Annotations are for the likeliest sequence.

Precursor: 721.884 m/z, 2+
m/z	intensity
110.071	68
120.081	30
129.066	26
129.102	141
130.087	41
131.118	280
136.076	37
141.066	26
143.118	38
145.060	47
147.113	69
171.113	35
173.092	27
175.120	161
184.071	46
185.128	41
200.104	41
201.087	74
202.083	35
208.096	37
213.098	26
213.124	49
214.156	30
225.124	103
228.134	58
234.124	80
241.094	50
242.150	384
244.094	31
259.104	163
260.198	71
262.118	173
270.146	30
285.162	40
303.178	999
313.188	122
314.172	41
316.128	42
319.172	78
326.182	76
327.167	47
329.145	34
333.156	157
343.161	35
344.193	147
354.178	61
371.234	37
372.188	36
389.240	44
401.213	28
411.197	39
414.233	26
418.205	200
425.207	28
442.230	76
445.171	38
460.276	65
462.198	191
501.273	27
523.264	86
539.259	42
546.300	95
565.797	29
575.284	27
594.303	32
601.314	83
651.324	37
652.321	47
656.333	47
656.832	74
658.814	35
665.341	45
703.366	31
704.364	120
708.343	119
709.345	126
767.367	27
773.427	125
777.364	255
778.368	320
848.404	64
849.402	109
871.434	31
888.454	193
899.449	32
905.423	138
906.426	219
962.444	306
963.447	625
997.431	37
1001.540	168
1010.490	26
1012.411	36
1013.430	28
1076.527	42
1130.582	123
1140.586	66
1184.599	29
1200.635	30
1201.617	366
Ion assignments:
175.120  y1
214.156  a2
225.124  b2-NH3
242.150  b2
303.178  y2
313.188  b3
314.172  AEI internal
329.145  QAE internal
343.161  IDN internal
372.188  KN(deam)Q internal
414.233  a4
418.205  y3
425.207  b4-NH3
442.230  b4
501.273  y8(2+)
546.300  y4
565.797  y9(2+)
601.314  y10(2+)
656.333  y11-H2O(2+)
656.832  y11-NH3(2+)
665.341  y11(2+)
773.427  y6
871.434  y7-NH3
888.454  y7
1001.540  y8
1130.582  y9
1140.586  b10
1184.599  y10-NH3
1201.617  y10
ID: LQAEIDNIKN(deam)QR
Est. probability: 0.99
Alternatives: none in contention
Mods: deamidation on N10 | Matched intensity: 39% | Bonds covered: 10 of 11 | Taxon: Homo sapiens | Observed mass: 1441.753 Da | Order not fixed by the main ion series: N7-I8

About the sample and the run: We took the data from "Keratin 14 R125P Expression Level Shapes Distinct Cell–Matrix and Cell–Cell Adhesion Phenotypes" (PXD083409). The biological material was derived from Homo sapiens. Experimental condition: material: integrin adhesion complexes from keratinocytes; time: 72 h culture; extract: DTBP-crosslinked integrin adhesion complex isolation, in-gel trypsin digestion. Protein digestion was performed with trypsin. Instrument of acquisition: Q Exactive HF.